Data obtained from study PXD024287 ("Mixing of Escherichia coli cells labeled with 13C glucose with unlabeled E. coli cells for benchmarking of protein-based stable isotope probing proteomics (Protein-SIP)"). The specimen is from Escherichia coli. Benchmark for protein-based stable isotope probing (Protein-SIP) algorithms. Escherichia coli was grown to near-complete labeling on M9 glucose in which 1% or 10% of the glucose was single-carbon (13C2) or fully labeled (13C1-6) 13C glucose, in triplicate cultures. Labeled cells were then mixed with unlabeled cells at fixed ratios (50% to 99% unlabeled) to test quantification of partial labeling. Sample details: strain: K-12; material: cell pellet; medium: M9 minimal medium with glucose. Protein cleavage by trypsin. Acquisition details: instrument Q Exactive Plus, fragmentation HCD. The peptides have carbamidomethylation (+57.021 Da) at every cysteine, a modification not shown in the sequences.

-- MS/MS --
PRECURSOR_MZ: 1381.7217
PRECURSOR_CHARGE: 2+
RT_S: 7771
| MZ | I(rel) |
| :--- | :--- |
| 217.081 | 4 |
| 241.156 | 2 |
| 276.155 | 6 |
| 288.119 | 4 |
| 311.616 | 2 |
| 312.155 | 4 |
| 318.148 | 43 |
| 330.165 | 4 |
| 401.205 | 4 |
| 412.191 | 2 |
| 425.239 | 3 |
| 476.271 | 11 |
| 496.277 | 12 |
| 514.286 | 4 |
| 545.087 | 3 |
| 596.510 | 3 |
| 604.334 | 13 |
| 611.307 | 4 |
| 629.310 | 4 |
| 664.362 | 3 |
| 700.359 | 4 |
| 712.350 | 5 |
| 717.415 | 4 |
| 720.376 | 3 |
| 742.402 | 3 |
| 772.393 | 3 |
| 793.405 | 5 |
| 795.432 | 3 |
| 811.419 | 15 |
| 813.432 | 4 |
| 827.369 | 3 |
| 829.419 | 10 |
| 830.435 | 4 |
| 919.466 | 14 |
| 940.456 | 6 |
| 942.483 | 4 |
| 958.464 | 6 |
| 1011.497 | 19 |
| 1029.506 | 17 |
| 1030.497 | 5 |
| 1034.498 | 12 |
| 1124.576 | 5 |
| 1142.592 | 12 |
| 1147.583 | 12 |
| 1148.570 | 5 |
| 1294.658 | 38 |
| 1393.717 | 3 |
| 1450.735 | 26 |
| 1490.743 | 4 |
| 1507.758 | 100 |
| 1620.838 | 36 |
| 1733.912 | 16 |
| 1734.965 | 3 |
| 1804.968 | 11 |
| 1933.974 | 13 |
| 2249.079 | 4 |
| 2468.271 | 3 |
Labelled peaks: 276.155 [y2], 476.271 [y4], 604.334 [y5], 717.415 [y6], 919.466 [y8], 1034.498 [y9], 1147.583 [y10], 1294.658 [y11], 1393.717 [y12], 1450.735 [y13], 1507.758 [y14], 1620.838 [y15], 1733.912 [y16], 1804.968 [y17], 1933.974 [y18], 217.081 [b2], 330.165 [b3], 514.286 [b5], 629.310 [b6], 829.419 [b8], 958.464 [b9], 1029.506 [b10], 1142.592 [b11], 1490.743 [y14-NH3], 312.155 [b3-H2O], 425.239 [b4-H2O], 496.277 [b5-H2O], 611.307 [b6-H2O], 712.350 [b7-H2O], 811.419 [b8-H2O], 940.456 [b9-H2O], 1011.497 [b10-H2O], 1124.576 [b11-H2O], 288.119 [internal ADT], 401.205 [internal LADT]
Candidate peptides:
1) ESILADTVEALIGGVFLDSDIQTVEK: 99%
Chemical formula: C122H200N28O44 | Theoretical neutral mass: 2761.4273 Da | Error: +0.6 ppm | Intensity explained: 80% | Bond coverage: 19 of 25 | Protein: Ribonuclease 3 (rnc, P0A7Y2) | Protein's organism: Escherichia coli | Order not fixed by the main ion series: E1-S2, L4-A5, T7-V8, S19-D20, T23-V24, E25-K26